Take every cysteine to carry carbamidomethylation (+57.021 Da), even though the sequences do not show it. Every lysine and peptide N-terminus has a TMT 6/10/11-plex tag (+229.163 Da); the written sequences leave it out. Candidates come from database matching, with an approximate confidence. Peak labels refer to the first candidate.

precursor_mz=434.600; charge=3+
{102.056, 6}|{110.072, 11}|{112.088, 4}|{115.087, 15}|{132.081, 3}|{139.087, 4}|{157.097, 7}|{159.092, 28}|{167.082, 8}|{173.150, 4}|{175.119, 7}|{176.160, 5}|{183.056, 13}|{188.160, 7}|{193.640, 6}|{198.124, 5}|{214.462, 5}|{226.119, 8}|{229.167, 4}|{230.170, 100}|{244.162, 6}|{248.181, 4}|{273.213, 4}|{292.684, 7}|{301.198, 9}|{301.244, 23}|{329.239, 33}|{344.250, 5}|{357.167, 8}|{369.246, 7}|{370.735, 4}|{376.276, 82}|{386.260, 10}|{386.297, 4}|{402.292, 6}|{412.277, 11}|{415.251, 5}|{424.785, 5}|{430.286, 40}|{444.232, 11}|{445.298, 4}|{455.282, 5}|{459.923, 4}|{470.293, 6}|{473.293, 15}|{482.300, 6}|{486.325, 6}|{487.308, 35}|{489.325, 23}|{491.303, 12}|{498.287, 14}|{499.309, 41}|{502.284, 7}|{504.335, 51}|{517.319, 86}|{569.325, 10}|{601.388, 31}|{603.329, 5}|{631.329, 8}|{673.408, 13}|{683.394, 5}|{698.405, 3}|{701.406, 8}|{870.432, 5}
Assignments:
| m/z | ion |
|---|---|
| 376.276 | y1 +K |
| 504.335 | y2 +Q |
| 601.388 | y3 +P |
| 301.198 | y3++ |
| 329.239 | b1 +V |
| 430.286 | b2 +T |
| 517.319 | b3 +S |
| 701.406 | b5 +PS |
| 486.325 | y2-H2O |
| 487.308 | y2-NH3 |
| 292.684 | y3-NH3++ |
| 412.277 | b2-H2O |
| 499.309 | b3-H2O |
| 683.394 | b5-H2O |
| 301.244 | a1 |
| 402.292 | a2 |
| 489.325 | a3 |
| 673.408 | a5 |
| 198.124 | int(PQ-CO) |
| 226.119 | int(PQ) |
| 230.170 | whole tag |
Best hit: VTSPSPQK, probability 0.99
Mods: only the fixed ones; Monoisotopic mass: 1300.7756 Da; Intensity explained: 66%; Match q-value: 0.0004; From protein: Nascent polypeptide-associated complex subunit alpha, muscle-specific form (Naca, P70670); Location: 894-901; Observed mass: 1300.778 Da

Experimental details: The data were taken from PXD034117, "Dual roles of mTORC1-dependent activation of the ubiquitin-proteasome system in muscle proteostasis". The sample derives from Mus musculus. Sample conditions: material: skeletal muscle. Enzyme used for proteolysis: trypsin. Spectra from Q Exactive HF.